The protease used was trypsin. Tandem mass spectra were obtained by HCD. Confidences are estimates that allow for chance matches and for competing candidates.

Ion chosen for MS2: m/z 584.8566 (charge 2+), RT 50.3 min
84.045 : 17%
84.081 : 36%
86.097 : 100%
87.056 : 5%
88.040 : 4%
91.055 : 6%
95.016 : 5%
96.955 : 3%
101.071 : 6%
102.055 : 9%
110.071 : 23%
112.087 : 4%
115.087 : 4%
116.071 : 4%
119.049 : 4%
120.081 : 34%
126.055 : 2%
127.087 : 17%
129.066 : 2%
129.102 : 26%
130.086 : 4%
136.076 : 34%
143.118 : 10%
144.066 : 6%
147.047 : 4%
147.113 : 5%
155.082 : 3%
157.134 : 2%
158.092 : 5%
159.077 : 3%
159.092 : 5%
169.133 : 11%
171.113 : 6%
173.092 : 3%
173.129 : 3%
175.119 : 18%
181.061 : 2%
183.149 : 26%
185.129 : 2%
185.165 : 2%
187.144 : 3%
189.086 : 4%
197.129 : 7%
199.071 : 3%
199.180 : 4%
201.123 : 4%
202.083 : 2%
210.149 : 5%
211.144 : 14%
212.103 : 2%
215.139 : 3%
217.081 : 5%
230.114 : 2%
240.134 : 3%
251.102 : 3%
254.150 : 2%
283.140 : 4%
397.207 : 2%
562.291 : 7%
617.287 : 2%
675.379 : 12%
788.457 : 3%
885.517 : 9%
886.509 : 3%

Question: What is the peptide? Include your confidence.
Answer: GLIPILSAASAR
Conf.: secure
Could also be: none

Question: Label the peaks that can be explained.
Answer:
86.097: L/I immonium
112.087: R-NH3 immonium
143.118: a2
158.092: y1-NH3
171.113: b2
175.119: y1
212.103: internal SAA-H2O
230.114: internal SAA
562.291: y6
675.379: y7
788.457: y8
885.517: y9

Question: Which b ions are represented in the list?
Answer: b2.

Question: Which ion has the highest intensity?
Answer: It is L/I immonium at m/z 86.097: the immonium ion of leucine or isoleucine.

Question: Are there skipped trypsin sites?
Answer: The peptide contains none.

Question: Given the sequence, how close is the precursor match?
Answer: Against the calculated m/z of 584.8561, the error is +0.9 ppm.